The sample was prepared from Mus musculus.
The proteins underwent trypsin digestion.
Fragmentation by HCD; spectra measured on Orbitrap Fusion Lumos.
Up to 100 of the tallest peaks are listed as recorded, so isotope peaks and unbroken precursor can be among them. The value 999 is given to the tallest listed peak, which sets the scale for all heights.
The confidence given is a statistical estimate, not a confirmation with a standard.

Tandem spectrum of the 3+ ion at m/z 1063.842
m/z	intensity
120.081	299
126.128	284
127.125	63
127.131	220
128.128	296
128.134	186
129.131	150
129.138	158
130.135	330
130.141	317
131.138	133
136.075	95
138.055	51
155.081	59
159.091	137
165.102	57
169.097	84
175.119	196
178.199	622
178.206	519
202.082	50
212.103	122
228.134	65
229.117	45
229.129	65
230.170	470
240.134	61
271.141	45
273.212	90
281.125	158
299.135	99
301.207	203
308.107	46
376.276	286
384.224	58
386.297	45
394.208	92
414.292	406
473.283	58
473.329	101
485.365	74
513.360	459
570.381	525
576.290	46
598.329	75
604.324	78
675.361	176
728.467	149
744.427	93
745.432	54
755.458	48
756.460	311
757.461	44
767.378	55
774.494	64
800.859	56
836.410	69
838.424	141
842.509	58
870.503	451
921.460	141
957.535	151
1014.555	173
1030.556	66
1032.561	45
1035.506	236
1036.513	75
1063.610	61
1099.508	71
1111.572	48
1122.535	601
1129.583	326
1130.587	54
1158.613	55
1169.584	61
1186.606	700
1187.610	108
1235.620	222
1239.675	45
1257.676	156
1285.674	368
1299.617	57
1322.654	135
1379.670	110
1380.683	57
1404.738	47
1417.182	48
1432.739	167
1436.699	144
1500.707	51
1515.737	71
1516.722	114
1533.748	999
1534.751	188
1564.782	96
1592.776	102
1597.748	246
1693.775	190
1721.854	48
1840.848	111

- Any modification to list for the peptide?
  Yes. To report: a TMT 6/10/11-plex tag on the N-terminus, carbamidomethylation on C13 and oxidation on M21.

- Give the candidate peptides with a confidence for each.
  #1 (+229.16)-ALVGWNSGDGVFC(+57.02)PGGSISNM(+15.99)YAMNLAR, firm, 99%

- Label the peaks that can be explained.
  120.081 [imm. F], 126.128 [reporter ion], 127.125 [reporter ion], 127.131 [reporter ion], 128.128 [reporter ion], 128.134 [reporter ion], 129.131 [reporter ion], 129.138 [reporter ion], 130.135 [reporter ion], 130.141 [reporter ion], 131.138 [reporter ion], 136.075 [imm. Y], 155.081 [internal PG], 159.091 [imm. W], 175.119 [y1], 202.082 [internal NS], 212.103 [internal PGG], 228.134 [internal NL], 229.129 [y2-NH3], 230.170 [whole tag], 273.212 [a1], 299.135 [internal PGGS], 301.207 [b1], 308.107 [internal FC(+57.02)], 386.297 [a2], 414.292 [b2], 473.283 [y4], 485.365 [a3], 513.360 [b3], 570.381 [b4], 604.324 [y5], 675.361 [y6], 728.467 [a5], 756.460 [b5], 757.461 [b5 isotope], 838.424 [y7], 842.509 [a6], 870.503 [b6], 921.460 [y8-CH4SO], 957.535 [b7], 1014.555 [b8], 1035.506 [y9-CH4SO], 1036.513 [y9-CH4SO isotope], 1099.508 [y9], 1111.572 [b9-H2O], 1122.535 [y10-CH4SO], 1129.583 [b9], 1130.587 [b9 isotope], 1158.613 [a10], 1169.584 [b10-NH3], 1186.606 [b10], 1187.610 [b10 isotope], 1235.620 [y11-CH4SO], 1257.676 [a11], 1285.674 [b11], 1299.617 [y11], 1322.654 [y12-CH4SO], 1379.670 [y13-CH4SO], 1380.683 [y13-CH4SO isotope], 1432.739 [b12], 1436.699 [y14-CH4SO], 1500.707 [y14], 1533.748 [y15-CH4SO], 1534.751 [y15-CH4SO isotope], 1564.782 [a13], 1592.776 [b13], 1597.748 [y15], 1693.775 [y16-CH4SO], 1840.848 [y17-CH4SO]

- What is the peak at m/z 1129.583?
  Ion b9 is the peak at m/z 1129.583: the first 9 residues (ALVGWNSGD), charge 1+.

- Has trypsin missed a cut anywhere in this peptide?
  None were missed.